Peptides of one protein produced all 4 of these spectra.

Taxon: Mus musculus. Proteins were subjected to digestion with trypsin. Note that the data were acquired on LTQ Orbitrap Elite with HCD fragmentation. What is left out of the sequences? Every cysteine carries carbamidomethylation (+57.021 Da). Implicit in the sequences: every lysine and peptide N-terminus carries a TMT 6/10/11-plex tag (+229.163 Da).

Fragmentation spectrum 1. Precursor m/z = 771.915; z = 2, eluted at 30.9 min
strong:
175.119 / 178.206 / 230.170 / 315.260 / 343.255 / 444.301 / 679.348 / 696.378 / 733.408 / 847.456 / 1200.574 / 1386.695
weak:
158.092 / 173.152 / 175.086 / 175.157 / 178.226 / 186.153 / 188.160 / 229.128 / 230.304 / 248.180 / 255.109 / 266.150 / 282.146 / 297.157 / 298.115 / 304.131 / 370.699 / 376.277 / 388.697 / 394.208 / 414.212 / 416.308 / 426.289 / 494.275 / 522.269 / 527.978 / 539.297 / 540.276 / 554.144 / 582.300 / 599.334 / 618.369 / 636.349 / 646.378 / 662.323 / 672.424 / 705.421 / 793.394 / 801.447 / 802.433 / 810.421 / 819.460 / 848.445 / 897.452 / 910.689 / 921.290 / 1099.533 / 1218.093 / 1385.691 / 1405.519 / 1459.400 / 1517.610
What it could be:
1. ITW(ox)SNPPAQGAR (prob. 90%)
Fragment assignments: tag ion 230.170 | y7 696.378 | y7-NH3 679.348 | a1 315.260 | b5 847.456 | b1 343.255 | b2 444.301 | y1 175.119 | y11 1200.574 | b4 733.408 | int(PPAQ) 394.208 | b3 646.378 | a5 819.460 | y9 897.452 | int(PPA) 266.150 | int(PPAQGA) 522.269 | y10 1099.533 | int(PAQ) 297.157 | y8-NH3 793.394 | int(TW(ox)) 304.131 | y1-NH3 158.092 | y8 810.421 | b2-H2O 426.289 | y6-NH3 582.300 | y4-NH3 414.212 | a2 416.308 | y2-NH3 229.128

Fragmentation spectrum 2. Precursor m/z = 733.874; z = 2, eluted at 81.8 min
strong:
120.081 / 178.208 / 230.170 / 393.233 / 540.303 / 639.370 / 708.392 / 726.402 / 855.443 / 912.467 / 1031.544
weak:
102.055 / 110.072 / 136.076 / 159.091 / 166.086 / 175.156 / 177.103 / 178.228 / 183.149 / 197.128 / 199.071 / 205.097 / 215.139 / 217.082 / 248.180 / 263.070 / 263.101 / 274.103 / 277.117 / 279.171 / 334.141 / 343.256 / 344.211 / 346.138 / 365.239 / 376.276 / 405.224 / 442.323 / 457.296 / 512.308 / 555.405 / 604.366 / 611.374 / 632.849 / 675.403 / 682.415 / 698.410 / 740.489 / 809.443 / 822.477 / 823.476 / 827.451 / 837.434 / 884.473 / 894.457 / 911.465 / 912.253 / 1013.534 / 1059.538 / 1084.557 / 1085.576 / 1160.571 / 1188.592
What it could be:
1. YFVSEGFELF (prob. 99%)
Fragment assignments: imm F 120.081 | b6 912.467 | b2 540.303 | b3 639.370 | tag ion 230.170 | b1 393.233 | b5 855.443 | b4 726.402 | a7 1031.544 | b4-H2O 708.392 | int(GF-CO) 177.103 | b7 1059.538 | y1 166.086 | a2 512.308 | a3 611.374 | imm E 102.055 | a1 365.239 | imm Y 136.076 | a5 827.451 | b5-H2O 837.434 | int(FE) 277.117 | y2 279.171 | int(GF) 205.097 | int(SE-H2O) 199.071 | b6-H2O 894.457 | a4 698.410 | int(SE) 217.082 | int(SEG) 274.103 | a6 884.473 | int(EGF) 334.141

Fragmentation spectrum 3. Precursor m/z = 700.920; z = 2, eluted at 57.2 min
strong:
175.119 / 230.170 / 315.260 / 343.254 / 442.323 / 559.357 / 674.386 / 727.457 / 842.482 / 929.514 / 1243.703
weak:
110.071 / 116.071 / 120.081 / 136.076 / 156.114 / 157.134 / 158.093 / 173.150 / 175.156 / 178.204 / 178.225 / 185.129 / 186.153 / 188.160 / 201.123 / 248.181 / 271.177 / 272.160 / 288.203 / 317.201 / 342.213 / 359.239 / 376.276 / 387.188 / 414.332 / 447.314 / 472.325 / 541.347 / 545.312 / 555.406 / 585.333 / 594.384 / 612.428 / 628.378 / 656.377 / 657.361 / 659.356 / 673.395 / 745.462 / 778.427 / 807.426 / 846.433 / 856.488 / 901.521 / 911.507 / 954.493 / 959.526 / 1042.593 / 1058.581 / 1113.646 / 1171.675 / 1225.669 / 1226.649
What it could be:
1. LVLGDN(deam)SLAIR (prob. 99%)
Fragment assignments: tag ion 230.170 | y5 559.357 | b1 343.254 | y1 175.119 | b2 442.323 | y6 674.386 | a1 315.260 | b5 727.457 | b6 842.482 | b7 929.514 | y2-NH3 271.177 | b3 555.406 | y10 1058.581 | b7-H2O 911.507 | int(SLA) 272.160 | y3-NH3 342.213 | y1-NH3 158.093 | int(LA-CO) 157.134 | y6-H2O 656.377 | a2 414.332 | y8 846.433 | int(LA) 185.129 | b4 612.428 | y6-NH3 657.361 | int(SL) 201.123 | y4 472.325 | y3 359.239 | y2 288.203 | b8 1042.593 | y5-H2O 541.347 | a7 901.521 | int(N(deam)SLA) 387.188

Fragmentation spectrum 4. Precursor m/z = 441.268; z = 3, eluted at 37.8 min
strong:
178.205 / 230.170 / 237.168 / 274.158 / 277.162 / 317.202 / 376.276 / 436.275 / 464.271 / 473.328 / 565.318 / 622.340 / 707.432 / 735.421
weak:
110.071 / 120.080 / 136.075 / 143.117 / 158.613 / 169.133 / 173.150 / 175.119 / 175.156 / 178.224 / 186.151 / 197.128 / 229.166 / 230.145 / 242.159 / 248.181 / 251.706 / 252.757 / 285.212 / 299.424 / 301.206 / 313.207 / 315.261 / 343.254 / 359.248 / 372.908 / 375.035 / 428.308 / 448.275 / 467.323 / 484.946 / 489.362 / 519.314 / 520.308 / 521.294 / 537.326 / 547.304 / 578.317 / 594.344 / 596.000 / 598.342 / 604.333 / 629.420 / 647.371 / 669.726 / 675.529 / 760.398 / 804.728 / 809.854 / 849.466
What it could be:
1. SFTGLNPK (prob. 99%)
Fragment assignments: b4 622.340 | y1 376.276 | y2 473.328 | tag ion 230.170 | b3 565.318 | b1 317.202 | y2++ 237.168 | b2 464.271 | a5 707.432 | a2 436.275 | b5 735.421 | a4 594.344 | imm F 120.080 | a3 537.326 | b4-H2O 604.333 | b3-H2O 547.304 | y1-NH3 359.248 | b6 849.466

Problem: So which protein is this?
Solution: Aspartate aminotransferase, cytoplasmic (Got1, P05201).

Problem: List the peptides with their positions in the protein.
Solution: LVLGDNSLAIR (87-97), YFVSEGFELF (243-252), ITWSNPPAQGAR (294-305), SFTGLNPK (362-369).

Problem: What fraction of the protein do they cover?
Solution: Covered residues: 41/413 (10%).